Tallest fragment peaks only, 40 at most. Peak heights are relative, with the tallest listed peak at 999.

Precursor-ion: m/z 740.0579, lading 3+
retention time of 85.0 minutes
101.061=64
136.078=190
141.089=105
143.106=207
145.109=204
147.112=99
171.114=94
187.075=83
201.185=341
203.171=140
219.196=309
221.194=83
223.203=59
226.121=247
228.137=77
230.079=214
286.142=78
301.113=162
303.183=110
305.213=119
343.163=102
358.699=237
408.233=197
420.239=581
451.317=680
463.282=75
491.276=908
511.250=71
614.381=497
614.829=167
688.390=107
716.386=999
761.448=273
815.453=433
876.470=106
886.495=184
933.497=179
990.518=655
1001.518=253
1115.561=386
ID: [+304.2054]-DAPQVADNLGGDFYK[+304.2054] [0.99]
Formula: C85[13C]14H152N24[15N]2O31 | Calculated mass: 2217.1527 Da | Error: -0.4 ppm | Share of listed intensity explained: 68% | Bonds covered: 13 of 14 | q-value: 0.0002
Fragment assignments: 451.317 (y1); 614.381 (y2); 761.448 (y3); 876.470 (y4); 933.497 (y5); 990.518 (y6); 420.239 (b1); 491.276 (b2); 716.386 (b4); 815.453 (b5); 886.495 (b6); 1001.518 (b7); 1115.561 (b8); 463.282 (a2); 688.390 (a4); 171.114 (int VA); 301.113 (int ADN); 343.163 (int DNL); 511.250 (int PQVAD); 305.213 (tag ion)

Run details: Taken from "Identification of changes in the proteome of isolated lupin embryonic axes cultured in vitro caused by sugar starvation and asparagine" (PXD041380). Species listed for the study: Lupinus albus and Lupinus mutabilis. Sample details: material: embryonic axes; time: 96 h in vitro culture; medium: Heller medium. Proteolysis: trypsin. These spectra were measured on Q Exactive.